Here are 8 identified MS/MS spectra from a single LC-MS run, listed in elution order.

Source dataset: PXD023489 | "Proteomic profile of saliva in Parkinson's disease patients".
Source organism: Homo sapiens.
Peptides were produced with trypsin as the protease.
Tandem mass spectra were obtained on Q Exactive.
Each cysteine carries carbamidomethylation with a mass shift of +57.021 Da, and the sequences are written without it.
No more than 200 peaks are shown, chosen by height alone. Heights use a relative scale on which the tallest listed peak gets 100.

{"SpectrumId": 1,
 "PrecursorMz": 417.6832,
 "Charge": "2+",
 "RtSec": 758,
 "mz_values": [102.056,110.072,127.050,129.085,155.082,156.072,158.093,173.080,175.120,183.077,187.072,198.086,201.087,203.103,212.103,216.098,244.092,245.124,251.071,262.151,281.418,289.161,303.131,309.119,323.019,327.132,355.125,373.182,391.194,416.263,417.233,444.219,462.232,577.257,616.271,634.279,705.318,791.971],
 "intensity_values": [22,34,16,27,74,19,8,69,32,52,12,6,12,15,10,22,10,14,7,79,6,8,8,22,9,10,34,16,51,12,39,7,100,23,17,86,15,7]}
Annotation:
175.120 y1 +R
262.151 y2 +S
391.194 y3 +E
462.232 y4 +A
577.257 y5 +D
634.279 y6 +G
705.318 y7 +A
201.087 b2 +EA
158.093 y1-17
245.124 y2-17
373.182 y3-18
444.219 y4-18
616.271 y6-18
183.077 b2-18
355.125 b4-18
102.056 a1
187.072 int. DA
244.092 int. AGD
Possible peptides:
1) EAGDAESR (0.99)
Chemical formula: C31H51N11O16 | Source protein: 14-3-3 protein sigma (SFN, P31947) | Neutral mass: 833.352 Da | Order not fixed by the main ion series: none

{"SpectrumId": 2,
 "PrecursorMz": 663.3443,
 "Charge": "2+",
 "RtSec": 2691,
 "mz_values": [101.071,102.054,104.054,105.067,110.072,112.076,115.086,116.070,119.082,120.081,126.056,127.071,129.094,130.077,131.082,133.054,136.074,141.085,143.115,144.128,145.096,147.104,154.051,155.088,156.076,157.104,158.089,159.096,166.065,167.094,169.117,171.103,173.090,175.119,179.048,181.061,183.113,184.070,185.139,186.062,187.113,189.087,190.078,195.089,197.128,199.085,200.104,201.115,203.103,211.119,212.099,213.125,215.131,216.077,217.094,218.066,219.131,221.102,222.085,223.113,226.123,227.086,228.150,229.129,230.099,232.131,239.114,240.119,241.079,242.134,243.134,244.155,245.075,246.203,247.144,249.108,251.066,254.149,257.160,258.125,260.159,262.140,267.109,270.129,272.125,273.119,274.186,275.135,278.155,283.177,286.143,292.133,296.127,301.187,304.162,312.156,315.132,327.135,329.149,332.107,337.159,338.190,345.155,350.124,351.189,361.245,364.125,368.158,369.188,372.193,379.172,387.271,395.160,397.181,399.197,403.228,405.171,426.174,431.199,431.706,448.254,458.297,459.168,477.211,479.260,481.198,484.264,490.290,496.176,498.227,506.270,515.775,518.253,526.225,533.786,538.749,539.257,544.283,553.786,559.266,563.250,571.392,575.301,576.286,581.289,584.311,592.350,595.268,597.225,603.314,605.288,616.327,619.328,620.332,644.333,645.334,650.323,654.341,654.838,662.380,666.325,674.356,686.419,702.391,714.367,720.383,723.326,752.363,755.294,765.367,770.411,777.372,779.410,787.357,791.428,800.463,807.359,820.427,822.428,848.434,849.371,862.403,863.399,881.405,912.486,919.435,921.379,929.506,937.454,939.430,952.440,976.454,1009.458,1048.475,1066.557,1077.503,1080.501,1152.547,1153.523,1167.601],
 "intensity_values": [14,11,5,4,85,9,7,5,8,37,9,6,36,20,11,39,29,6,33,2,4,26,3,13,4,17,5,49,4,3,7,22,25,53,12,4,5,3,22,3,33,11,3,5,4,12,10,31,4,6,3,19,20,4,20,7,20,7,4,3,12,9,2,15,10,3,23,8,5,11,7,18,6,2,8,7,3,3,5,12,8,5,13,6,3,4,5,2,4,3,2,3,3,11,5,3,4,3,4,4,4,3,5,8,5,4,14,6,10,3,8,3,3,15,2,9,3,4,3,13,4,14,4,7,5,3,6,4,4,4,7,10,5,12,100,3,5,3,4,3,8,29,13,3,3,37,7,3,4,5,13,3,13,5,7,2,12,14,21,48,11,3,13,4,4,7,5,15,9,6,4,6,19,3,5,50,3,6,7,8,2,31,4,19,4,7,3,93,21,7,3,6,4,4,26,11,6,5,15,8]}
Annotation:
175.119 y1 +R
274.186 y2 +V
387.271 y3 +L
571.392 y5 +IA
686.419 y6 +D
800.463 y7 +N
929.506 y8 +E
1066.557 y9 +H
533.786 y9^2
1167.601 y10 +T
584.311 y10^2
397.181 b4
526.225 b5 +E
755.294 b7 +ND
576.286 b11^2
257.160 y2-17
912.486 y8-17
575.301 y10-18^2
379.172 b4-18
426.174 b8-17^2
131.082 a2
232.131 a3
369.188 a4
498.227 a5
654.341 p-18^2
654.838 p-17^2
368.158 int. THE
496.176 int. HEND
102.054 immonium E
110.072 immonium H
Possible peptides:
1) SATHENDIALVR (0.99)
Chemical formula: C55H92N18O20 | Source protein: Transmembrane protease serine 11D (TMPRSS11D, O60235) | Neutral mass: 1324.674 Da | Order not fixed by the main ion series: S1-A2, I8-A9

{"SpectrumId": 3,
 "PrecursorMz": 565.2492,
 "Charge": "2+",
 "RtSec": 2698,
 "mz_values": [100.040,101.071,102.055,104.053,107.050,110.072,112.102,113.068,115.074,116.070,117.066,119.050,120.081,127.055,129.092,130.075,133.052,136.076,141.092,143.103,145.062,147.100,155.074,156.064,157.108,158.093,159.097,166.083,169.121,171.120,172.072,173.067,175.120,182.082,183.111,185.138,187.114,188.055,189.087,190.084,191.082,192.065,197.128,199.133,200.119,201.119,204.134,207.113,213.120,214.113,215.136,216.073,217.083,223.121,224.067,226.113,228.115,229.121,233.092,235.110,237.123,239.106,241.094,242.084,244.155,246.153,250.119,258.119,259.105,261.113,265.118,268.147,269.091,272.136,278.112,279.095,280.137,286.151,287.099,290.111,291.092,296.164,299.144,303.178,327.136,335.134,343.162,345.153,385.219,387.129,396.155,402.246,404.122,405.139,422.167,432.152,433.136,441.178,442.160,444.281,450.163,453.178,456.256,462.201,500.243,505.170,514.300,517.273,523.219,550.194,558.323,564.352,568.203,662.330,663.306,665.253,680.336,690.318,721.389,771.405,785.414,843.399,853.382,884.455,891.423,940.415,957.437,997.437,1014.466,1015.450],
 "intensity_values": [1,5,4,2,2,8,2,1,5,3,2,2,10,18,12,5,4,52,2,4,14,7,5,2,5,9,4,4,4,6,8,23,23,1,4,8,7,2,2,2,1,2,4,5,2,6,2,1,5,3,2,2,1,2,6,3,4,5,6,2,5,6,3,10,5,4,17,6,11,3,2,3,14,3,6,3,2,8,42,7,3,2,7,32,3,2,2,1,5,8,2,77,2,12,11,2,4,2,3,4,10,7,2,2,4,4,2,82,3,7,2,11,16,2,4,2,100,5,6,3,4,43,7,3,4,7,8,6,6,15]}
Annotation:
175.120 y1 +R
246.153 y2 +A
303.178 y3 +G
402.246 y4 +V
517.273 y5 +D
680.336 y6 +Y
843.399 y7 +Y
957.437 y8 +N
1014.466 y9 +G
287.099 b3 +DGN
450.163 b4 +Y
157.108 y1-18
158.093 y1-17
286.151 y3-17
385.219 y4-17
500.243 y5-17
662.330 y6-18
663.306 y6-17
940.415 y8-17
997.437 y9-17
269.091 b3-18
432.152 b4-18
433.136 b4-17
145.062 a2
259.105 a3
422.167 a4
172.072 int. GN
250.119 int. NY-28
278.112 int. NY
327.136 int. YY
335.134 int. GNY
343.162 int. DVGA
441.178 int. NYY
442.160 int. YYD
136.076 immonium Y
Possible peptides:
1) DGNYYDVGAR (0.99)
Chemical formula: C48H68N14O18 | Source protein: Mucin-5B (MUC5B, Q9HC84) | Neutral mass: 1128.484 Da | Order not fixed by the main ion series: none

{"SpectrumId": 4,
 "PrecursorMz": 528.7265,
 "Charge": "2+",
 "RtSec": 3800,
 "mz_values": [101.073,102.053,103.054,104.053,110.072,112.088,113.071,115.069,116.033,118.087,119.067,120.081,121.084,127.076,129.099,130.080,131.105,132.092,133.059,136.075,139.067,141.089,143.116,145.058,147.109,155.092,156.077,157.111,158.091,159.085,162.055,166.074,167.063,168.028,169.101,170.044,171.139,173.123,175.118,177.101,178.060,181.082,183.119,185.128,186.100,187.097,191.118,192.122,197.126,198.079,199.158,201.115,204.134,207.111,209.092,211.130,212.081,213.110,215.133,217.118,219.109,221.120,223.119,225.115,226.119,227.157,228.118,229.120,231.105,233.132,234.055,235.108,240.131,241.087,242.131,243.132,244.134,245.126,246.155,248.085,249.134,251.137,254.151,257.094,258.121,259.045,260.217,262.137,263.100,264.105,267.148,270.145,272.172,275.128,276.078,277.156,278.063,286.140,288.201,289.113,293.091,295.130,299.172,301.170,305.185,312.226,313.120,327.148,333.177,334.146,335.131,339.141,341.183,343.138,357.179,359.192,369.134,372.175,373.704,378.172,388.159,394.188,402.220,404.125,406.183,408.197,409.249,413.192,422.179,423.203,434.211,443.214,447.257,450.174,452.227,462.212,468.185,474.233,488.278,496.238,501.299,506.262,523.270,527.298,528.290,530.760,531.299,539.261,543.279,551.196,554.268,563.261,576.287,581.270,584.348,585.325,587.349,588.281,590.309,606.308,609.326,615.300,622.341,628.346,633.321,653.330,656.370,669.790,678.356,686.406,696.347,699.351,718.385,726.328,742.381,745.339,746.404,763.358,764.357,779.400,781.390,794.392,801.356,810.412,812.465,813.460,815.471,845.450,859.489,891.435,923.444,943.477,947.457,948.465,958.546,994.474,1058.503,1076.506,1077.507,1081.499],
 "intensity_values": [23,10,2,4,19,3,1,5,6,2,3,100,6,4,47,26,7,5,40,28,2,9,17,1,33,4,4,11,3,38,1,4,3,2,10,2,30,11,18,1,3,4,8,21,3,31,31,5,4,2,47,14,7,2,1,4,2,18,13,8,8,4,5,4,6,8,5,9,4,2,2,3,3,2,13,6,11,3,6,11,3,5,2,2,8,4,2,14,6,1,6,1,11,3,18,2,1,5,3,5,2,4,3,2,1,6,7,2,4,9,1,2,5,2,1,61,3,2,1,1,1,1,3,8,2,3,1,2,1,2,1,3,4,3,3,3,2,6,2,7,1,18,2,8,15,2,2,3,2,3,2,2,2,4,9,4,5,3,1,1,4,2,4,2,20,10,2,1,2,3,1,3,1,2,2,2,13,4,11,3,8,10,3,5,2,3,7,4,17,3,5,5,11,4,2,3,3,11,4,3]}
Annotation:
262.137 y2 +DK
359.192 y3 +P
506.262 y4 +F
653.330 y5 +F
781.390 y6 +Q
404.125 b3 +DCQ
551.196 b4 +F
341.183 y3-18
764.357 y6-17
462.212 y7-18^2
423.203 int. QFF
120.081 immonium F
121.084 immonium F iso1
Possible peptides:
1) DCQFFPDK (0.99)
Chemical formula: C47H65N11O15S | Source protein: Calcium-activated chloride channel regulator 4 (CLCA4, Q14CN2) | Neutral mass: 1055.438 Da | Order not fixed by the main ion series: D1-C2, D7-K8

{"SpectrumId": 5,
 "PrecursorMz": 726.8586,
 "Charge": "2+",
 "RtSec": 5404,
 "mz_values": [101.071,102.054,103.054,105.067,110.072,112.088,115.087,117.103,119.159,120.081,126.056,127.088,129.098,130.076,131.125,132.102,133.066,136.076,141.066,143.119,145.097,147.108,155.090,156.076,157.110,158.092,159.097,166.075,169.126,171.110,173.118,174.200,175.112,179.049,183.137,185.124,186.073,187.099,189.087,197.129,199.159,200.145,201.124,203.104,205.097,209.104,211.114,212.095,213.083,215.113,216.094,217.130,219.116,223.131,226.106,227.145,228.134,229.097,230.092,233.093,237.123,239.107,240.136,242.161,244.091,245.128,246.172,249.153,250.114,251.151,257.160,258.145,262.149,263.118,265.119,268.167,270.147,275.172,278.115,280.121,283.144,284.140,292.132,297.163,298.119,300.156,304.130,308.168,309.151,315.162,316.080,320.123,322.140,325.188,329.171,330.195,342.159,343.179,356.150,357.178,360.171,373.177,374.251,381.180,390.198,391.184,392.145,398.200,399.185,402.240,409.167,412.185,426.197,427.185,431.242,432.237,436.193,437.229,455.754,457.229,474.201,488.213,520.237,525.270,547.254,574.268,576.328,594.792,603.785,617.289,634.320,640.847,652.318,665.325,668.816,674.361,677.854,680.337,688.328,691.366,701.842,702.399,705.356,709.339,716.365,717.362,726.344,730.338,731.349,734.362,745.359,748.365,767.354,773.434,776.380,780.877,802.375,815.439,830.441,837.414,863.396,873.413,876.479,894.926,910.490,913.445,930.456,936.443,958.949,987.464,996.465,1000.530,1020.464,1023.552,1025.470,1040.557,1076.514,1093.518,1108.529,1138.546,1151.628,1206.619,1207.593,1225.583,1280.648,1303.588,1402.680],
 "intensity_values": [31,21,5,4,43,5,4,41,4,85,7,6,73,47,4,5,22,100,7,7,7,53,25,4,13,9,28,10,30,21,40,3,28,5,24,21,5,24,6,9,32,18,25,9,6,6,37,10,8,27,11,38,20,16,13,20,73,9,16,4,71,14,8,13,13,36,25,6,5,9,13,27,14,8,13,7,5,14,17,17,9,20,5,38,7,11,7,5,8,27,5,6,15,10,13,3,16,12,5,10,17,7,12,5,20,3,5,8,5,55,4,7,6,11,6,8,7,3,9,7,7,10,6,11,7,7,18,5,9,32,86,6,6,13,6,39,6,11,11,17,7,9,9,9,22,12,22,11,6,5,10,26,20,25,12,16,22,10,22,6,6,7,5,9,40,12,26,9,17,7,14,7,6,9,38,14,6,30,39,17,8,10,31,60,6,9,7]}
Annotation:
275.172 y2 +QK
390.198 y3 +D
634.320 y5 +PF
748.365 y6 +N
1025.470 y8 +NY
1138.546 y9 +I
1225.583 y10 +S
228.134 b2 +VQ
315.162 b3 +S
705.356 b6 +INY
257.160 y2-18
258.145 y2-17
373.177 y3-17
520.237 y4-17
617.289 y5-17
668.816 y11-17^2
525.270 b5-17
688.328 b6-17
802.375 b7-17
474.201 int. NPFD
488.213 int. PFDQ
101.071 immonium Q
120.081 immonium F
136.076 immonium Y
Possible peptides:
1) VQSINYNPFDQK (0.99)
Chemical formula: C65H97N17O21 | Source protein: Olfactomedin-4 (OLFM4, Q6UX06) | Neutral mass: 1451.703 Da | Order not fixed by the main ion series: V1-Q2, N5-Y6, P8-F9, Q11-K12

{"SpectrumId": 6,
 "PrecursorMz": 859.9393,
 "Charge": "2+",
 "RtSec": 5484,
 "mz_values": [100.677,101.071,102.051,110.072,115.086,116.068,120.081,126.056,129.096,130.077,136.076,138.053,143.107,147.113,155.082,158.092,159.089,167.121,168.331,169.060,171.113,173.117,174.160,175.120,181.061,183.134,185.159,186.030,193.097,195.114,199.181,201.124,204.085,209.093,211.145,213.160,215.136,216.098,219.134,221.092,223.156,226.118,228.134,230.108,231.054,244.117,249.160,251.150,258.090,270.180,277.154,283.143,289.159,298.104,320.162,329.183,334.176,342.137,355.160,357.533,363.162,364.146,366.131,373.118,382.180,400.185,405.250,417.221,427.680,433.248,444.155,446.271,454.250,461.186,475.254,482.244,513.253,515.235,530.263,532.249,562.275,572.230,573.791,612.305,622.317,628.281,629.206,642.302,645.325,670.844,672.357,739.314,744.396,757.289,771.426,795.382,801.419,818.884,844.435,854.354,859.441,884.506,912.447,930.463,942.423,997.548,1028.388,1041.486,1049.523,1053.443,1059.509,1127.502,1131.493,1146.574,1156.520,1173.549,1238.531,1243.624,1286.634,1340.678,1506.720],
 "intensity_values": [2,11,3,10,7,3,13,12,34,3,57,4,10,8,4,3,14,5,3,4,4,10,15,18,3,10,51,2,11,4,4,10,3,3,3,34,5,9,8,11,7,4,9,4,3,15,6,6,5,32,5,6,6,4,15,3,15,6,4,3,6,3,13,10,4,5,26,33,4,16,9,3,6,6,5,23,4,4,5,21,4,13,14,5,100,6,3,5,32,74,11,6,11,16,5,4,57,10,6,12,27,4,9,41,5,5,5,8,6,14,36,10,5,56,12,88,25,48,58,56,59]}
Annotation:
175.120 y1 +R
289.159 y2 +N
417.221 y3 +Q
532.249 y4 +D
645.325 y5 +L
744.396 y6 +V
801.419 y7 +G
930.463 y8 +E
1059.509 y9 +E
530.263 y9^2
1173.549 y10 +N
1286.634 y11 +L
1506.720 y13 +GY
213.160 b2 +IV
270.180 b3 +G
433.248 b4 +Y
158.092 y1-17
912.447 y8-18
1041.486 y9-18
1156.520 y10-17
405.250 a4
320.162 int. VGY
334.176 int. GYL
101.071 immonium Q
136.076 immonium Y
Possible peptides:
1) IVGYLNEEGVLDQNR (0.99)
Chemical formula: C74H119N21O26 | Source protein: Lactoperoxidase (LPO, P22079) | Neutral mass: 1717.864 Da | Order not fixed by the main ion series: I1-V2

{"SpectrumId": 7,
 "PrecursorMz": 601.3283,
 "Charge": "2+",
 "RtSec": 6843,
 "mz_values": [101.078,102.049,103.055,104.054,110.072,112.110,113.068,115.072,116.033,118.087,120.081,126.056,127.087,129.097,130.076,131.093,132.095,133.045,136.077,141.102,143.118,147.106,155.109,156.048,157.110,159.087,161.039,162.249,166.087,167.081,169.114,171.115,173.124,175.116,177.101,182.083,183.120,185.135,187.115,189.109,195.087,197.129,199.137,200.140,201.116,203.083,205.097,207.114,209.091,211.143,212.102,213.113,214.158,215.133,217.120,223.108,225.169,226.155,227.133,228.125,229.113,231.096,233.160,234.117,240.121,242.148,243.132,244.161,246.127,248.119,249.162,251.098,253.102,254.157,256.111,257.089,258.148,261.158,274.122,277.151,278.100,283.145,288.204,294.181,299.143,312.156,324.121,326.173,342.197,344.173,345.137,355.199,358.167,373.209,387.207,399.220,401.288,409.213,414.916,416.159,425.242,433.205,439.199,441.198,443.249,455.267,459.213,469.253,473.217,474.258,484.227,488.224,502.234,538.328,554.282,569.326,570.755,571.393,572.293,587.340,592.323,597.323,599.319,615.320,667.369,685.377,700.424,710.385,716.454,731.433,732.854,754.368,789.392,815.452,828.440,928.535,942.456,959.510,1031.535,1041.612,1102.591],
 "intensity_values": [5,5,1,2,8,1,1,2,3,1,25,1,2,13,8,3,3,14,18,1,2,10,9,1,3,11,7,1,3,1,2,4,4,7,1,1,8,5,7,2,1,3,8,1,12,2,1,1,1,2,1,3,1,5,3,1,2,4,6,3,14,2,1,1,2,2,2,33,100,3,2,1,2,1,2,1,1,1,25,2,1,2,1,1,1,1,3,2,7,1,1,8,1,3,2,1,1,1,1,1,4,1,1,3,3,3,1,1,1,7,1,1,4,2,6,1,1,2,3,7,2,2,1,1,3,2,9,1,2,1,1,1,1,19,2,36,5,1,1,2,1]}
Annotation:
373.209 y3 +EPK
474.258 y4 +T
587.340 y5 +L
700.424 y6 +I
815.452 y7 +D
928.535 y8 +I
1041.612 y9 +I
274.122 b2 +CI
387.207 b3 +I
502.234 b4 +D
615.320 b5 +I
226.155 y2-18
355.199 y3-18
569.326 y5-18
399.220 y7-18^2
256.111 b2-18
484.227 b4-18
710.385 b6-18
133.045 a1
246.127 a2
592.323 p-18^2
231.096 int. TE
443.249 int. DILT
Possible peptides:
1) CIIDILTEPK (0.99)
Chemical formula: C53H92N12O17S | Source protein: Furin (FURIN, P09958) | Neutral mass: 1200.642 Da | Order not fixed by the main ion series: E8-K10

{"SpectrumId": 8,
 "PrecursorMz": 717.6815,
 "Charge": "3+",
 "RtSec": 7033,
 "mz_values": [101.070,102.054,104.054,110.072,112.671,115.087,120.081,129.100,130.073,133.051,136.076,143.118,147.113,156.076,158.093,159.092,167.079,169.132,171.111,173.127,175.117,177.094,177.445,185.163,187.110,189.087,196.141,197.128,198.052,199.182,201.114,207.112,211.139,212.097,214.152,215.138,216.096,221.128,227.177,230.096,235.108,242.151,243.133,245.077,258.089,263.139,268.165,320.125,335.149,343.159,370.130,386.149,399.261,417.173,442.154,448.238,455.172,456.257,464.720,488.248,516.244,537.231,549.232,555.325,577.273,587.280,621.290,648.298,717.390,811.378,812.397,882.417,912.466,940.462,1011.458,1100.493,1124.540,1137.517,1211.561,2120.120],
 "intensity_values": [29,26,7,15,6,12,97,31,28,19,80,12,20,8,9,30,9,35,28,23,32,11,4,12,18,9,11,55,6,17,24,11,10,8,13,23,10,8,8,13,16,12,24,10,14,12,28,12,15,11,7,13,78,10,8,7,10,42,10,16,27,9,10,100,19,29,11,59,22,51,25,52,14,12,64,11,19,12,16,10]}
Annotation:
175.117 y1 +R
335.149 y2 +C
448.238 y3 +L
577.273 y4 +E
811.378 y6 +YA
882.417 y7 +A
1011.458 y8 +E
1124.540 y9 +L
1211.561 y10 +S
456.257 b4
555.325 b5 +V
812.397 b7 +PC
940.462 b8 +Q
158.093 y1-17
912.466 a8
386.149 int. PCQ
101.070 immonium Q
102.054 immonium E
136.076 immonium Y
Possible peptides:
1) GRLEVPCQSLEAYAELCR (0.99)
Chemical formula: C90H147N27O30S2 | Source protein: Mucin-5B (MUC5B, Q9HC84) | Neutral mass: 2150.023 Da | Order not fixed by the main ion series: G1-E4, P6-C7, Y13-A14